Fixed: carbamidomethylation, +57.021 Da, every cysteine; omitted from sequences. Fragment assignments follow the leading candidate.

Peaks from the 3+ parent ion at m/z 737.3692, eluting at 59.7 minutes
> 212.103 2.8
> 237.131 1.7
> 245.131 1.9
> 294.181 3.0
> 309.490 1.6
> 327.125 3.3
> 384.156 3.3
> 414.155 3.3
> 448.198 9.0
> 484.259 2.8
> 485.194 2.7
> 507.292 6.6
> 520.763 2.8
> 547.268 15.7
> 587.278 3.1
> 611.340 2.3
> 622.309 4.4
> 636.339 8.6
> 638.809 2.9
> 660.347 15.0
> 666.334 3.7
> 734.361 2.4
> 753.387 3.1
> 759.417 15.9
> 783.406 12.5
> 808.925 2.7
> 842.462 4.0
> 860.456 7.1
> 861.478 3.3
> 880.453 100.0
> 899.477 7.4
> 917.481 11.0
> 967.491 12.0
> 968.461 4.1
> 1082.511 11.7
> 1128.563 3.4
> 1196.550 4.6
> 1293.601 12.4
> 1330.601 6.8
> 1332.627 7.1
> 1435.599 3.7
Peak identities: 294.181 is y2 +FK, 507.292 is y5 +GGV, 636.339 is y6 +E, 783.406 is y7 +F, 880.453 is y8 +P, 967.491 is y9 +S, 1082.511 is y10 +D, 1196.550 is y11 +N, 1293.601 is y12 +P, 448.198 is b3 +YFH, 547.268 is b4 +V, 660.347 is b5 +I, 759.417 is b6 +V, 860.456 is b7 +T, 917.481 is b8 +G, 1128.563 is b10 +PN, 622.309 is b11 2+ +D, 1332.627 is y13-H2O, 842.462 is b7-H2O, 899.477 is b8-H2O, 212.103 is PN internal, 587.278 is PFEGGV internal
Likeliest peptide: YFHVIVTGPNDSPFEGGVFK
Certainty: 0.99
Could also be: none
Monoisotopic mass: 2209.0844 Da; Bond coverage: 14 of 19; Protein: Ubiquitin-conjugating enzyme E2 N (ben, P35128); Observed mass: 2209.086 Da

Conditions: Organism: Drosophila melanogaster. Sample conditions: strain: S2 cells; material: nuclear extract; extract: immunoprecipitation eluate. The peptides result from digestion with trypsin. Data were collected on Orbitrap Fusion Lumos.